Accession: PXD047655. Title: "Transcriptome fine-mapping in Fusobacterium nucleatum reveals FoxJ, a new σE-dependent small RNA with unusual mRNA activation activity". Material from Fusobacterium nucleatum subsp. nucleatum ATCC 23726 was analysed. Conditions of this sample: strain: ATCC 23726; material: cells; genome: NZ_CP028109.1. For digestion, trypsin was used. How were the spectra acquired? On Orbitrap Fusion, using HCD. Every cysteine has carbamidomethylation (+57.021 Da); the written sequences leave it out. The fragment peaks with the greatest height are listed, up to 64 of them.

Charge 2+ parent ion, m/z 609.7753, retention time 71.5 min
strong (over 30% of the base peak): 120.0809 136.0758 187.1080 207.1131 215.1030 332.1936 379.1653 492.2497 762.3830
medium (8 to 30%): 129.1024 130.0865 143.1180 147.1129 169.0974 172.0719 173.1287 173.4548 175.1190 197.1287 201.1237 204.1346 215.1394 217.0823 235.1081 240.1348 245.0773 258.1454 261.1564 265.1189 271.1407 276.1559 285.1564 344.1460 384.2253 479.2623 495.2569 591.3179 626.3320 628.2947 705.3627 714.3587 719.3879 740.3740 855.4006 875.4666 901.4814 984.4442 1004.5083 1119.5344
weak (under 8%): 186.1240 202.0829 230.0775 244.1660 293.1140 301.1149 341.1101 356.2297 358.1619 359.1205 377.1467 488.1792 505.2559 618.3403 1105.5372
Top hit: AYEDNFFAGGK
Certainty: near certain, 99%
Formula: C56H75N13O18
Mass error: +0.6 ppm
Share of listed intensity explained: 51%
Species: Fusobacterium nucleatum
Neutral mass: 1217.536 Da
Fragment ions:
- y1 +K, 147.1129
- y2 +G, 204.1346
- y3 +G, 261.1564
- y4 +A, 332.1936
- y5 +F, 479.2623
- y5^2+, 240.1348
- y6 +F, 626.3320
- y7 +N, 740.3740
- y8 +D, 855.4006
- y9 +E, 984.4442
- b2 +AY, 235.1081
- y1-H2O, 129.1024
- y1-NH3, 130.0865
- y2-H2O, 186.1240
- y2-NH3, 187.1080
- a2, 207.1131
- int(DN-CO), 202.0829
- int(ED-CO), 217.0823
- int(DN), 230.0775
- int(ED), 245.0773
- int(YE-CO), 265.1189
- int(YE), 293.1140
- int(EDN-H2O), 341.1101
- int(EDN), 359.1205
- int(DNF), 377.1467
- immonium F, 120.0809
- immonium Y, 136.0758